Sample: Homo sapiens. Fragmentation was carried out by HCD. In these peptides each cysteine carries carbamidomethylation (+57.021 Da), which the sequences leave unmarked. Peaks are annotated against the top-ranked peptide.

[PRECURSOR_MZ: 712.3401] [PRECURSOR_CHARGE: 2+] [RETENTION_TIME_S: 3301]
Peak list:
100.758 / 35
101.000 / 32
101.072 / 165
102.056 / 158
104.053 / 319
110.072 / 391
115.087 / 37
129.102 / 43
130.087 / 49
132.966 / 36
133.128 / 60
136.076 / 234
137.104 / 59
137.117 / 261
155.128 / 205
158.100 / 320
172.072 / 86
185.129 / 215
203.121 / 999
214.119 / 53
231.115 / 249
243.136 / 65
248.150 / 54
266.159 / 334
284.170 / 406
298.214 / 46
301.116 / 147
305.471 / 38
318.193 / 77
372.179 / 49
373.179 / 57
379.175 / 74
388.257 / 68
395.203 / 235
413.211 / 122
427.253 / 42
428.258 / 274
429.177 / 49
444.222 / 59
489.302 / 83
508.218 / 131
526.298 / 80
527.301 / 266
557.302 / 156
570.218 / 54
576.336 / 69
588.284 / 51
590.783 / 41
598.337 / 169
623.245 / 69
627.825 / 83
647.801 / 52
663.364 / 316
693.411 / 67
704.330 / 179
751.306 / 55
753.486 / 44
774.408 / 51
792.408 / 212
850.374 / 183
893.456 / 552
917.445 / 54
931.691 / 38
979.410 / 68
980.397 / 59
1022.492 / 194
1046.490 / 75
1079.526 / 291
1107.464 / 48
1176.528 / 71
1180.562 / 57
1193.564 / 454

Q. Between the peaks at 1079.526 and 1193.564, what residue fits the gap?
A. Delta = 114.038; match: asparagine (N) (residue mass 114.043).

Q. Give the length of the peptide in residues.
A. The peptide has 14 residues.

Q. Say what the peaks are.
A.
102.06 imm(E)
104.05 imm(M)
129.10 y1-H2O
130.09 y1-NH3
203.12 a2
231.12 b2
301.12 int(NGE)
388.26 y4
489.30 y5
576.34 y6
588.28 y12-H2O++
663.36 y7
774.41 y8-H2O
792.41 y8
893.46 y9
1022.49 y10
1079.53 y11
1107.46 b11
1176.53 y12-NH3
1193.56 y12

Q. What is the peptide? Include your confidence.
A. MVNGETESSTAGLK
Confidence in the match: 0.99
Other candidates: none found

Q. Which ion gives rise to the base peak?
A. The m/z 203.121 peak is a2, meaning the first 2 residues (MV), charge 1+, minus CO.

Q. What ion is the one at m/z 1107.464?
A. Peak at m/z 1107.464, assigned b11: the first 11 residues (MVNGETESSTA), charge 1+.

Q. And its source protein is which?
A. Integrator complex subunit 8 (INTS8, Q75QN2), residues 229 to 242.

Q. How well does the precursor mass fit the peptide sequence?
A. Error in ppm: -0.3 (calculated m/z 712.3403).